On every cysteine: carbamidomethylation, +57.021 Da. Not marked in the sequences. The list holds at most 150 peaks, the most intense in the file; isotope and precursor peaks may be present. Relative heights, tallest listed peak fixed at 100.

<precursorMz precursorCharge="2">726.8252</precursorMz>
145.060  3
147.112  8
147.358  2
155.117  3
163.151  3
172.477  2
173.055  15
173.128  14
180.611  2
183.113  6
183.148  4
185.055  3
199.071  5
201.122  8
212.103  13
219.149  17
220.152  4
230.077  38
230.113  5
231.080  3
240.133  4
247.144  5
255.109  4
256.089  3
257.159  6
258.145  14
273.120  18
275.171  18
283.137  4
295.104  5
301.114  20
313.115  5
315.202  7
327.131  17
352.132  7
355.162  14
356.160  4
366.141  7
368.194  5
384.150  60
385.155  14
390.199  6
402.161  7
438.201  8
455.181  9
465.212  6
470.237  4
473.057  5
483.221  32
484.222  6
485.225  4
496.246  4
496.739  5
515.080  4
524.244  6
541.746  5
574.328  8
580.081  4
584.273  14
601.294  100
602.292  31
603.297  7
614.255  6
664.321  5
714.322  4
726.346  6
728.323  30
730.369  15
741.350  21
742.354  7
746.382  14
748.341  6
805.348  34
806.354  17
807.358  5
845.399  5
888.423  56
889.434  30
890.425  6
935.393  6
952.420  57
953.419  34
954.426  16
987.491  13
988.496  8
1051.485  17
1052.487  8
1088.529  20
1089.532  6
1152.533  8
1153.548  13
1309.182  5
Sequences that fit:
* N(deam)GGATVFGM(ox)PNDQK, 0.99
Monoisotopic mass: 1451.6351 Da | Measured neutral mass: 1451.636 Da
What each peak is: 601.294 y5 | 384.150 b5-H2O | 952.420 y8 | 888.423 y8-CH4SO | 230.077 b3 | 805.348 y7 | 953.419 y8 isotope | 483.221 b6-H2O | 602.292 y5 isotope | 889.434 y8-CH4SO isotope | 741.350 y7-CH4SO | 301.114 b4 | 1088.529 y10-CH4SO | 273.120 a4 | 275.171 y2 | 327.131 internal PND | 806.354 y7 isotope | 219.149 internal VF-CO | 1051.485 y9 | 954.426 y8 2nd isotope | 173.055 b2 | 385.155 b5-H2O isotope | 173.128 internal TV-CO | 258.145 y2-NH3 | 212.103 internal PN | 987.491 y9-CH4SO | 988.496 y9-CH4SO isotope | 201.122 internal TV | 1152.533 y10 | 1052.487 y9 isotope | 147.112 y1 | 352.132 internal FGM(ox) | 603.297 y5 2nd isotope | 742.354 y7-CH4SO isotope | 402.161 b5 | 257.159 y2-H2O | 1089.532 y10-CH4SO isotope | 935.393 y8-NH3 | 484.222 b6-H2O isotope | 183.113 internal TV-H2O | 390.199 y3 | 247.144 internal VF | 807.358 y7 2nd isotope | 230.113 internal GAT | 220.152 internal VF-CO isotope | 145.060 a2 | 231.080 b3 isotope

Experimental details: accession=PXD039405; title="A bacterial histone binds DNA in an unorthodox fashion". The sample: organism: Bdellovibrio bacteriovorus; material: cells; extract: whole cell extract; method: Q Exactive, HCD, 120 min gradient. Digestion was done with trypsin. Ions fragmented via HCD.